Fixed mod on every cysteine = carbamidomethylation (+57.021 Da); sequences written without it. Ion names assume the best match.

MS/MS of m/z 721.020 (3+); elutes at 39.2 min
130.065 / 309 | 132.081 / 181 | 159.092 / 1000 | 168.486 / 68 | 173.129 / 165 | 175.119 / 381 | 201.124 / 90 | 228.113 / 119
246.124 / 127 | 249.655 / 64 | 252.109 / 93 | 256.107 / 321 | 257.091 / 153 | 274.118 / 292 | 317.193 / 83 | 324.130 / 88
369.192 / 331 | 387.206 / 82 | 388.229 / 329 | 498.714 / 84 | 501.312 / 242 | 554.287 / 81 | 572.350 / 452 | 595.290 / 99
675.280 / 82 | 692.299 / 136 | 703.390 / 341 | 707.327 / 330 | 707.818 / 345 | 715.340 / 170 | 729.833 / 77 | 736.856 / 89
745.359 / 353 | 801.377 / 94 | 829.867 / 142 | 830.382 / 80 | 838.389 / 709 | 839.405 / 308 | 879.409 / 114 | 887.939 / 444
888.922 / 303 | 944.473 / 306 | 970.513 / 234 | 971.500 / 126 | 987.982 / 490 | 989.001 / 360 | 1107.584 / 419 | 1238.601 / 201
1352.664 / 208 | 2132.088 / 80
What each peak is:
175.119  y1 +R
317.193  y3 +AA
388.229  y4 +A
501.312  y5 +I
572.350  y6 +A
703.390  y7 +M
970.513  y10 +N(-nh3)GL
1107.584  y11 +H
554.287  y11 2+
1238.601  y12 +M
1352.664  y13 +N
745.359  y14 2+ +H
838.389  y16 2+ +GE
944.473  y18 2+ +LV
987.982  y19 2+ +S
274.118  b2 +WS
387.206  b3 +L
729.833  b13 2+
736.856  y14-NH3 2+
801.377  y15-NH3 2+
829.867  y16-NH3 2+
879.409  y17-NH3 2+
256.107  b2-H2O
369.192  b3-H2O
246.124  a2
715.340  p-NH3 3+
173.129  int(SL-CO)
201.124  int(SL)
252.109  int(HN)
324.130  int(GEH)
159.092  imm(W)
Peptide candidates:
1. WSLVGEHNMHN(-nh3)GLMAIAAAR - fair, 70%
Measured neutral mass: 2160.038 Da

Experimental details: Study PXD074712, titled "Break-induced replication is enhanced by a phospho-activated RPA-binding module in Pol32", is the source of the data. The study covers Escherichia coli and Saccharomyces cerevisiae. Experimental condition: material: recombinant Trx-Pol32 RBM (aa 248-264) fusion protein expressed in E. coli; treatment: in vitro kinase reaction with TAP-tagged Rim11. Enzyme used for proteolysis: trypsin. Instrument: Orbitrap Exploris 480; fragmentation: HCD.